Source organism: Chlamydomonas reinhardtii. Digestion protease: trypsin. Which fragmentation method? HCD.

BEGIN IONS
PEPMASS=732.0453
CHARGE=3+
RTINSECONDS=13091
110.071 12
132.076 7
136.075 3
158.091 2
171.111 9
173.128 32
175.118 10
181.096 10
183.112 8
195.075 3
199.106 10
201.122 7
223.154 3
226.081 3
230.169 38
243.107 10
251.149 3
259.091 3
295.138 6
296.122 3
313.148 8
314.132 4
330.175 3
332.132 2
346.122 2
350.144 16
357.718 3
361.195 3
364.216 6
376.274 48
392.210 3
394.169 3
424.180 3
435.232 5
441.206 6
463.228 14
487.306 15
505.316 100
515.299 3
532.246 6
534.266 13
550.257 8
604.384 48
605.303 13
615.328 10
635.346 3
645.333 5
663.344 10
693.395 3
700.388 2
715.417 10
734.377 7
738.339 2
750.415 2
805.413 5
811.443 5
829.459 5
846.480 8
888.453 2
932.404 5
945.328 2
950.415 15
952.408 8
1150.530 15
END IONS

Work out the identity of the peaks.
376.27 [y1] | 505.32 [y2] | 604.38 [y3] | 846.48 [y5] | 201.12 [b2] | 550.26 [b5] | 663.34 [b6] | 734.38 [b7] | 805.41 [b8] | 1150.53 [b11] | 487.31 [y2-18] | 715.42 [y4-17] | 357.72 [y4-18^2+] | 829.46 [y5-17] | 183.11 [b2-18] | 532.25 [b5-18] | 645.33 [b6-18] | 888.45 [b9-18] | 173.13 [a2] | 635.35 [a6] | 171.11 [int(PT-28)] | 181.10 [int(PT-18)] | 199.11 [int(PT)] | 223.15 [int(HL-28)] | 243.11 [int(NQ)] | 251.15 [int(HL)] | 295.14 [int(PTN-18)] | 296.12 [int(DPT-18)] | 313.15 [int(PTN)] | 314.13 [int(DPT)] | 346.12 [int(TED)] | 350.14 [int(PDH)] | 441.21 [int(PTNQ)] | 463.23 [int(LPDH)] | 534.27 [int(PDHLA)] | 605.30 [int(PDHLAA)] | 110.07 [imm H] | 230.17 [tag ion]

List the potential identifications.
SLPDHLAATEDPTNQVEK[+229.1629] - secure, 99%

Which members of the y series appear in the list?
y1, y2, y3 and y5.

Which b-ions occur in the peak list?
b2, b5, b6, b7, b8 and b11.

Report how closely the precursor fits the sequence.
From the calculated m/z, 732.0445, an error of +1.1 ppm follows.

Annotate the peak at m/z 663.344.
Assignment for m/z 663.344: b6, i.e. the first 6 residues (SLPDHL), charge 1+.